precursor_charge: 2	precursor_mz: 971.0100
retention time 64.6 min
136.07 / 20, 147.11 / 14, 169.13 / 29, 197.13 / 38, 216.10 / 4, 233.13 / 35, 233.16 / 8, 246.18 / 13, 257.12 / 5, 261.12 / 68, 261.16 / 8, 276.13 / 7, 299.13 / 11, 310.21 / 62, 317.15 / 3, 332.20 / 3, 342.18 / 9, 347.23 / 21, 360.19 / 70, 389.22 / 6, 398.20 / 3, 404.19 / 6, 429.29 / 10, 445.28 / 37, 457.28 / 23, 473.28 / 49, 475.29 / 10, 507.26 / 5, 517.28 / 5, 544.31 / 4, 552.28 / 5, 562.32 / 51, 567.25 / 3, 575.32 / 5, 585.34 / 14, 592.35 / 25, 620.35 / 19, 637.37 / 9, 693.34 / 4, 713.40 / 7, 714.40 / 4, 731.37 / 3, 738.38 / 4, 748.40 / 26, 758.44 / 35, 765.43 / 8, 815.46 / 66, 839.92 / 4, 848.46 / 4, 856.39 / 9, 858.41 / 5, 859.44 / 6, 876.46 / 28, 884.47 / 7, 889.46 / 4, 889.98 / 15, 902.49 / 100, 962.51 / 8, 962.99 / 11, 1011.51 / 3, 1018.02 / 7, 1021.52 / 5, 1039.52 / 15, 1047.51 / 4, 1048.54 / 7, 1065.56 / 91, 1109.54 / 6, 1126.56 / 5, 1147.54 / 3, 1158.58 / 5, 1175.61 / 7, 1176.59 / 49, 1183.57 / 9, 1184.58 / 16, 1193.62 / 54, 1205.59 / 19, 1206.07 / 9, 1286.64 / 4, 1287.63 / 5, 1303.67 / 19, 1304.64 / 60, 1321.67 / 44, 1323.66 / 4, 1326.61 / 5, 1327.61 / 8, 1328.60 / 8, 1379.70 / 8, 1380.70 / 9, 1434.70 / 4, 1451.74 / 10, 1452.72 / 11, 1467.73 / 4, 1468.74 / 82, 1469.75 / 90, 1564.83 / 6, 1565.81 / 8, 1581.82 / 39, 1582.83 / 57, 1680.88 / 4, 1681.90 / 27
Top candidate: YPVLFQQYSGPVSQTVK
Match confidence: 0.99
Formula: C91H137N21O26
Monoisotopic mass: 1940.0044 Da
Mass error: +0.6 ppm
Intensity explained: 84%
Cleavages seen: 14 of 16
Protein's organism: Sordaria macrospora
Observed mass: 1940.005 Da
Residues whose order the peaks leave open: Y1-P2, P11-V12
Explained peaks:
147.11: y1
246.18: y2
347.23: y3
475.29: y4
562.32: y5
758.44: y7
815.46: y8
902.49: y9
1065.56: y10
1193.62: y11
1321.67: y12
1468.74: y13
1581.82: y14
261.12: b2
360.19: b3
473.28: b4
620.35: b5
748.40: b6
876.46: b7
1039.52: b8
1126.56: b9
1183.57: b10
1379.70: b12
457.28: y4-H2O
544.31: y5-H2O
1048.54: y10-NH3
1175.61: y11-H2O
1176.59: y11-NH3
1303.67: y12-H2O
1304.64: y12-NH3
342.18: b3-H2O
731.37: b6-NH3
1109.54: b9-NH3
233.13: a2
332.20: a3
445.28: a4
592.35: a5
848.46: a7
169.13: internal PV-CO
197.13: internal PV
216.10: internal SQ
233.16: internal LF-CO
257.12: internal QQ
261.16: internal LF
276.13: internal FQ
299.13: internal SQT-H2O
310.21: internal PVL
317.15: internal SQT
389.22: internal LFQ
404.19: internal FQQ
517.28: internal LFQQ
585.34: internal PVLFQ
713.40: internal PVLFQQ
136.07: imm(Y)
1380.70: b12+i
1469.75: y13+i
1582.83: y14+i

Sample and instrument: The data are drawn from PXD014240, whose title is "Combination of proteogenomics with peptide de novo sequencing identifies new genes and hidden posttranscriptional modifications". organism=Sordaria macrospora. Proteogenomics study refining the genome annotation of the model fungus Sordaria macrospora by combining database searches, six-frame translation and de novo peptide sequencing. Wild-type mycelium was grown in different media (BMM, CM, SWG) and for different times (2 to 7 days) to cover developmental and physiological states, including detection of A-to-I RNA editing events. Conditions of this sample: strain: R19027 (wild type); genotype: wild type; genome: PRJNA391581; material: mycelium; time: 7 days; medium: BMM liquid medium; method: trypsin digestion, pH 8. Protease: trypsin.